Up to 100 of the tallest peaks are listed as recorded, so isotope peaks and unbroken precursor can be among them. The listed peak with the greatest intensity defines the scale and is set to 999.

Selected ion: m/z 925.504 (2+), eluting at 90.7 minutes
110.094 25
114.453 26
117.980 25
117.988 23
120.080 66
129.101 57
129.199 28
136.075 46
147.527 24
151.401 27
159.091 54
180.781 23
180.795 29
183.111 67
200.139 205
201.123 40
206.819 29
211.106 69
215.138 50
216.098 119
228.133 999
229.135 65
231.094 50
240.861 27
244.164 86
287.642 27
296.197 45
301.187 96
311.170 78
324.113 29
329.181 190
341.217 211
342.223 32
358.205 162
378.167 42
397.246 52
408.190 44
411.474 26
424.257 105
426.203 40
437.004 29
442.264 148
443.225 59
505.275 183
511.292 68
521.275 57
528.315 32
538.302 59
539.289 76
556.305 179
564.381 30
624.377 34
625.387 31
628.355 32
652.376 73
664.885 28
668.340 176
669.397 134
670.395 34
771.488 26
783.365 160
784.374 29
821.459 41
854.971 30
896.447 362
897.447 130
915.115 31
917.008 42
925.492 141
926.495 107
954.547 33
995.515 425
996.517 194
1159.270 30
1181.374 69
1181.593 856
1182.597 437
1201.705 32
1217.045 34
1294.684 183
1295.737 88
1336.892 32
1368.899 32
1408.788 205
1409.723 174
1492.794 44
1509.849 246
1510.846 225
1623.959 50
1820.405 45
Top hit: LNITNIWVLDYFGGPK [90%]
Modifications: none
Molecular formula: C89H132N20O23
Calculated mass: 1848.9774 Da
Cleavages seen: 13 of 15
Taxon: Homo sapiens
Peak assignments: 244.16 = y2 +PK, 301.19 = y3 +G, 358.21 = y4 +G, 505.28 = y5 +F, 668.34 = y6 +Y, 783.37 = y7 +D, 896.45 = y8 +L, 995.52 = y9 +V, 1181.59 = y10 +W, 1294.68 = y11 +I, 228.13 = b2 +LN, 341.22 = b3 +I, 442.26 = b4 +T, 556.31 = b5 +N, 669.40 = b6 +I, 954.55 = b8 +WV, 1492.79 = b12, 129.10 = y1-H2O, 211.11 = b2-NH3, 424.26 = b4-H2O, 538.30 = b5-H2O, 539.29 = b5-NH3, 200.14 = a2, 528.32 = a5, 925.49 = parent^2, 215.14 = internal-IT, 216.10 = internal-TN, 311.17 = internal-NIT-H2O, 329.18 = internal-NIT, 443.23 = internal-NITN, 120.08 = F immonium, 136.08 = Y immonium, 159.09 = W immonium, 229.14 = b2 iso1, 342.22 = b3 iso1, 670.40 = b6 iso1, 784.37 = y7 iso1, 897.45 = y8 iso1, 996.52 = y9 iso1, 1182.60 = y10 iso1

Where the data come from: The sample originates from Homo sapiens. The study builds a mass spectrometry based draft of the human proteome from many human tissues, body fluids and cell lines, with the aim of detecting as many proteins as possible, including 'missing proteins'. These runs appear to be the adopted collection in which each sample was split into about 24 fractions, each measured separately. Digestion was done with trypsin. Fragmentation mode: HCD.